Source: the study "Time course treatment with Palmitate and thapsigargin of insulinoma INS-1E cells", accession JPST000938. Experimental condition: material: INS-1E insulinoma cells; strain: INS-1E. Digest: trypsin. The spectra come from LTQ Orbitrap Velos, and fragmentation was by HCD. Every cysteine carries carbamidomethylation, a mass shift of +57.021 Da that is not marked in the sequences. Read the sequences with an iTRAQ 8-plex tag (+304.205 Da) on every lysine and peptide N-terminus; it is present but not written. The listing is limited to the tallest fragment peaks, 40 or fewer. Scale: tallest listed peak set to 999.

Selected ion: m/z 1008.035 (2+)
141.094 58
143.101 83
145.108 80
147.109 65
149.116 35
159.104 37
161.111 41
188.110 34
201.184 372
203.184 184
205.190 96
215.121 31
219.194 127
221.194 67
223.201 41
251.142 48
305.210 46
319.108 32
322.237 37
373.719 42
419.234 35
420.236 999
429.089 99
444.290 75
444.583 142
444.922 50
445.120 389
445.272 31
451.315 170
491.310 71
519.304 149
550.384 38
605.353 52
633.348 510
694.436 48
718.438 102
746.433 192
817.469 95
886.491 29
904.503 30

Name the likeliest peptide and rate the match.
DVNLASCAADGSVK [confident, 99%]

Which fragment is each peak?
| m/z | ion |
|---|---|
| 305.21 | intact tag |
| 319.11 | ASC internal |
| 420.24 | b1 |
| 451.32 | y1 |
| 491.31 | a2 |
| 519.30 | b2 |
| 550.38 | y2 |
| 605.35 | a3 |
| 633.35 | b3 |
| 694.44 | y4 |
| 718.44 | a4 |
| 746.43 | b4 |
| 817.47 | b5 |
| 886.49 | b6-H2O |
| 904.50 | b6 |

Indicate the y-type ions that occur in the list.
y1, y2 and y4.

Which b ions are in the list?
b1, b2, b3, b4, b5 and b6.